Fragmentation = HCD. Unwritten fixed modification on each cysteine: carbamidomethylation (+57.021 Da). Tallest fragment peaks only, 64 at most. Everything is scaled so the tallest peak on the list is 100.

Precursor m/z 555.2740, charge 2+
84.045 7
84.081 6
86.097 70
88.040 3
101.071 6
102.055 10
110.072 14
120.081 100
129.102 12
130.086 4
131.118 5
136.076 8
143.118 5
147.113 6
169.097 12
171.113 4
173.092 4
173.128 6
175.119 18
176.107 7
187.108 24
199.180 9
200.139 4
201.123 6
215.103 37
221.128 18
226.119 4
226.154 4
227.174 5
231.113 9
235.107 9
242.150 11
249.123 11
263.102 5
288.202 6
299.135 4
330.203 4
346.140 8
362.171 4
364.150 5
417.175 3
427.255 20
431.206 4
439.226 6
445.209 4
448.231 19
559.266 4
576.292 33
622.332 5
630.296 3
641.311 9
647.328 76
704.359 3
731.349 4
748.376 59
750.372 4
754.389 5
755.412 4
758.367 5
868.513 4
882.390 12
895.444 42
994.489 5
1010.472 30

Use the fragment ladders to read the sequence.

Neutral precursor mass: 1108.533 Da, from m/z 555.2740 at charge 2+.

y ladder, starting at 19.018 for water plus a proton, read from the C-terminus:
y1 175.119: +156.101 = R
y2 288.202: +113.083 = L/I
y3 448.231: +160.029 = C(+57.02)
y4 576.292: +128.061 = Q
y5 647.328: +71.036 = A
y6 748.376: +101.048 = T
y7 895.444: +147.068 = F
y8 1010.472: +115.028 = D
Difference between MH+ and the last y ion: 99.07 = V

b ions read from the N-terminal end; the starting point is a proton (1.007):
b2 215.103: +214.096 = possibly D + V
b3 362.171: +147.068 = F

Match = VDFTAQCLR, mass (calc.) = 1108.534 Da. Caveat: nothing in these steps tells L from I.

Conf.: 0.99
Fragment assignments:
immonium Q-NH3	84.045
immonium L/I	86.097
immonium D	88.040
immonium Q	101.071
immonium F	120.081
internal TA	173.092
y1	175.119
a2	187.108
b2	215.103
internal FT-CO	221.128
internal FT-H2O	231.113
internal DF-CO	235.107
internal FT	249.123
internal DF	263.102
y2	288.202
internal DFT-H2O	346.140
b3	362.171
internal DFT	364.150
y3-NH3	431.206
b4-H2O	445.209
y3	448.231
y4-NH3	559.266
y4	576.292
y5-NH3	630.296
y5	647.328
y6-NH3	731.349
y6	748.376
y7	895.444
y8	1010.472